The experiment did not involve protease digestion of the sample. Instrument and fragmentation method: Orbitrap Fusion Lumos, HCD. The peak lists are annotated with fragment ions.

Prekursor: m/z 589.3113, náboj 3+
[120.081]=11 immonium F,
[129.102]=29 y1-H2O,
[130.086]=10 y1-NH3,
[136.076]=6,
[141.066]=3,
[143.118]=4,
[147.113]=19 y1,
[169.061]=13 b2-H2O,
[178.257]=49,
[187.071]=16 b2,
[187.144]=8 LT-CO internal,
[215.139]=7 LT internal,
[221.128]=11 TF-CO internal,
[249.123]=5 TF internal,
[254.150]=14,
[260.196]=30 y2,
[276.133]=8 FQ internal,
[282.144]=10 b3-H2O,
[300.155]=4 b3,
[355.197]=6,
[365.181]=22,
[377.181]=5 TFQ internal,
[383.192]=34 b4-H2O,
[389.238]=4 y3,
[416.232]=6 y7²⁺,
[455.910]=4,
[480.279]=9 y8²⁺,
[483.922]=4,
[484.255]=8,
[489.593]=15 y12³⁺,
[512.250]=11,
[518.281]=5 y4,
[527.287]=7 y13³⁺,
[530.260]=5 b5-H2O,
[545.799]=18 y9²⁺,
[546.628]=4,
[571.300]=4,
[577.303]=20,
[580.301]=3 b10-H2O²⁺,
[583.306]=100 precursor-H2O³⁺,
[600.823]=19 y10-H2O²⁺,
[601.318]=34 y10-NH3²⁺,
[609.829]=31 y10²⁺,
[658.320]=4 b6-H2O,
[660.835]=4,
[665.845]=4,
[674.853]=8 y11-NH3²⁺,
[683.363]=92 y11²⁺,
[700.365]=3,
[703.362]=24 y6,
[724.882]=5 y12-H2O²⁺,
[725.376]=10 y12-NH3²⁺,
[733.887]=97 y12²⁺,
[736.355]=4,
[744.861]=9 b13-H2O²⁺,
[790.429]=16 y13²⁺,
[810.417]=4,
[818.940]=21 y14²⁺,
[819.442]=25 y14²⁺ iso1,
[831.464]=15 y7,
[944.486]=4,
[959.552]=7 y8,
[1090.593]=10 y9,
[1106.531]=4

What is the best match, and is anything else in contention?
EGLTFQMKKNAEELK
Match probability: 99%
Other contenders: nothing close